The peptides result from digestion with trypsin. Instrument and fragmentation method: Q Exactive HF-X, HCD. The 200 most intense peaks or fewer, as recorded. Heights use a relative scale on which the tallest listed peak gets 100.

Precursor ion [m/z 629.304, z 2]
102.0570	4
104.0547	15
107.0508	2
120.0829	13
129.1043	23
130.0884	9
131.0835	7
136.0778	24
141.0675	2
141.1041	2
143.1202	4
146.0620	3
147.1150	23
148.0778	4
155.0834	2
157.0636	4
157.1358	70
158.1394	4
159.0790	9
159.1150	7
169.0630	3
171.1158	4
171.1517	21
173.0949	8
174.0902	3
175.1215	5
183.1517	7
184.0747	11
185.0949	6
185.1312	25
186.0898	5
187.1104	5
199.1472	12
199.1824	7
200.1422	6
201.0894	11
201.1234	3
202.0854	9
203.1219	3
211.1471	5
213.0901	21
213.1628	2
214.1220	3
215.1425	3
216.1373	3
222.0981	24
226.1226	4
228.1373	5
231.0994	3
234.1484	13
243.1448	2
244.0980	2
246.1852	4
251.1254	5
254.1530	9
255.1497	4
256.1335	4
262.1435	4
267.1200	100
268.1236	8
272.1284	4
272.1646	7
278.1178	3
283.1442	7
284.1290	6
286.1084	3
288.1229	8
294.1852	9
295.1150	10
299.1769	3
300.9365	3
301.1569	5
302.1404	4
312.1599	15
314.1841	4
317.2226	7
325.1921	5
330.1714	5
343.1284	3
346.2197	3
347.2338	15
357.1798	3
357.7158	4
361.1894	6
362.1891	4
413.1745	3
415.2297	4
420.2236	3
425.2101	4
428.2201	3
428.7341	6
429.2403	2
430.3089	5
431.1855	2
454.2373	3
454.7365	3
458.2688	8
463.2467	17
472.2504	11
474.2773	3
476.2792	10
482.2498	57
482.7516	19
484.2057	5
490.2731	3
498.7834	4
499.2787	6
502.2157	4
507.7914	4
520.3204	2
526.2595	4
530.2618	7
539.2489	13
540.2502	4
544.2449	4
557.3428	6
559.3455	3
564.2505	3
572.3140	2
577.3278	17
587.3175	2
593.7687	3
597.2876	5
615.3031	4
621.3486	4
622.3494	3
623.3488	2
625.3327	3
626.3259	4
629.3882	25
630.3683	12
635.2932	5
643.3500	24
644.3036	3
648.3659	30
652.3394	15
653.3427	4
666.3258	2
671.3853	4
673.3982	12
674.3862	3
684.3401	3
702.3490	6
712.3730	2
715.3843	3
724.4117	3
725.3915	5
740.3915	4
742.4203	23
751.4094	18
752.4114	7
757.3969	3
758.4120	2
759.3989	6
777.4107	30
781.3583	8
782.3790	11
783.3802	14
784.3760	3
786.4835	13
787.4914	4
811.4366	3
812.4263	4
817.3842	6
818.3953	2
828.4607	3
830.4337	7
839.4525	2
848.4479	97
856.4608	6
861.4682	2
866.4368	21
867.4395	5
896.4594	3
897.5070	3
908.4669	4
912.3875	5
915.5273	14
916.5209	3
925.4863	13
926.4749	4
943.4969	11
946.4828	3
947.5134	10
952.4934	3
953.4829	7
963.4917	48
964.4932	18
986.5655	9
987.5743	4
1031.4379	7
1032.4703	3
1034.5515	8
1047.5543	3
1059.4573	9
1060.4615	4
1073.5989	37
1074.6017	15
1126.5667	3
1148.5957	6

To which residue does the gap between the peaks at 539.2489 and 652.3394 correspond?
The two peaks differ by 113.0905; this matches leucine or isoleucine (L/I), residue mass 113.0841.

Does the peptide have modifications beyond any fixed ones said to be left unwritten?
Nope.

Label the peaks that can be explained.
immonium M	104.0547
y1-H2O+	129.1043
y1-NH3+	130.0884
immonium Y	136.0778
y1+	147.1150
y2+	262.1435
a2+	267.1200
a2+ 13C	268.1236
b2+	295.1150
internal-PDV	312.1599
y3+	425.2101
y8++	482.2498
y8++ 13C	482.7516
internal-VLNY	490.2731
y4+	539.2489
y4+ 13C	540.2502
y5+	652.3394
y5+ 13C	653.3427
y6+	751.4094
y6+ 13C	752.4114
y7+	866.4368
y7+ 13C	867.4395
y8+	963.4917
y8+ 13C	964.4932
y9+	1126.5667

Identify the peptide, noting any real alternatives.
MYPDVLNYDK, probability 99%

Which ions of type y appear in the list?
y1, y2, y3, y4, y5, y6, y7, y8 and y9.